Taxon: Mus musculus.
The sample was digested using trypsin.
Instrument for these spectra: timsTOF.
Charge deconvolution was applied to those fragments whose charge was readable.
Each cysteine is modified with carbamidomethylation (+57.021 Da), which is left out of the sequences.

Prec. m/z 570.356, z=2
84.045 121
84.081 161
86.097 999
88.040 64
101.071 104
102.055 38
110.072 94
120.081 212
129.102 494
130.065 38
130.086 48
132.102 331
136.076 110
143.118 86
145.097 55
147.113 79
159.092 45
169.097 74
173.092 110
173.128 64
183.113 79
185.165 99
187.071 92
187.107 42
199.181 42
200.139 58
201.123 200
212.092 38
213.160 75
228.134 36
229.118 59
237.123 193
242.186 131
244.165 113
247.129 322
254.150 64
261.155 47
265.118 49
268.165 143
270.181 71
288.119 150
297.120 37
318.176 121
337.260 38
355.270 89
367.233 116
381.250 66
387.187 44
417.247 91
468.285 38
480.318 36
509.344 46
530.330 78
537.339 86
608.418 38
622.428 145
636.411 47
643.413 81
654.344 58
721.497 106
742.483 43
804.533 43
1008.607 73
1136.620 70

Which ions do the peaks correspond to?
m/z 84.081: immonium K-17
m/z 86.097: immonium L/I
m/z 88.040: immonium D
m/z 132.102: y1
m/z 229.118: y2-18
m/z 242.186: b2
m/z 247.129: y2
m/z 268.165: internal-PAV
m/z 270.181: internal-AVV
m/z 288.119: internal-TAD
m/z 337.260: b3-18
m/z 355.270: b3
m/z 367.233: internal-PAVV
m/z 381.250: internal-LPAV
m/z 387.187: internal-VTAD
m/z 468.285: internal-PAVVT
m/z 622.428: b6
m/z 721.497: b7
m/z 804.533: b8-18
m/z 1008.607: b10

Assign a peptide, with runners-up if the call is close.
LKLPAVVTADL (confident, 99%)